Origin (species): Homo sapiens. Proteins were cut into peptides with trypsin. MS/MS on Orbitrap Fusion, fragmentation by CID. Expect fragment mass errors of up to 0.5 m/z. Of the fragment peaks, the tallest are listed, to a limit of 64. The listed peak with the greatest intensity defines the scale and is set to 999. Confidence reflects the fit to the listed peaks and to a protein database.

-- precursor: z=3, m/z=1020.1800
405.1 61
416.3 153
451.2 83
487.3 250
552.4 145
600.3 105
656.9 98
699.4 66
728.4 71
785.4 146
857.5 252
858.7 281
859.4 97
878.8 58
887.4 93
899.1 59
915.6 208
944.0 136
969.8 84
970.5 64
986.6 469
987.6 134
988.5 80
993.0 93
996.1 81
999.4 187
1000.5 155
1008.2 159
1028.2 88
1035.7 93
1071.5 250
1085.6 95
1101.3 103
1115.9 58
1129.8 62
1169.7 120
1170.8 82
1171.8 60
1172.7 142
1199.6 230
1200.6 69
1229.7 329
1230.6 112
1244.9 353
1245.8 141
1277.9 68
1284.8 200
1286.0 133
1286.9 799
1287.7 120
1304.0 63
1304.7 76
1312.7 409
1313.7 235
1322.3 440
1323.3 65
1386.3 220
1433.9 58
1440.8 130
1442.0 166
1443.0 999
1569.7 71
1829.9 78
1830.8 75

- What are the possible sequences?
  [+304.2071]-YC[+57.0215]MQLAQIQEM[+15.9949]IGSVEEQLAQLR
Est. probability: 0.99

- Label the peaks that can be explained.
  416.3 = y3, 487.3 = y4, 728.4 = y6, 857.5 = y7, 986.6 = y8, 1085.6 = y9, 1172.7 = y10, 1229.7 = y11, 887.4 = b4, 1071.5 = b6, 1199.6 = b7, 1312.7 = b8, 656.9 = b8^2, 1440.8 = b9, 1569.7 = b10, 785.4 = b10^2, 1829.9 = b12, 915.6 = b12^2, 944.0 = b13^2, 1286.9 = b19^2, 1322.3 = b20^2, 1386.3 = b21^2, 1443.0 = b22^2, 1028.2 = b15-H2O^2, 1277.9 = b19-H2O^2, 1433.9 = b22-H2O^2, 600.3 = y5 or a2, 859.4 = b11^2 or a4, 1200.6 = b7 iso1, 1230.6 = y11 iso1, 1313.7 = b8 iso1, 1830.8 = b12 iso1

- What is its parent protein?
  Keratin, type I cytoskeletal 14 (KRT14, P02533), residues 366 to 388.

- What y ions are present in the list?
  y3, y4, y6, y7, y8, y9, y10 and y11.

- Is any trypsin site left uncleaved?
  None were missed.

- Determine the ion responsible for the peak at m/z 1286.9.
  The peak at m/z 1286.9 is assigned to b19^2, which represents the first 19 residues (YCMQLAQIQEMIGSVEEQL), charge 2+.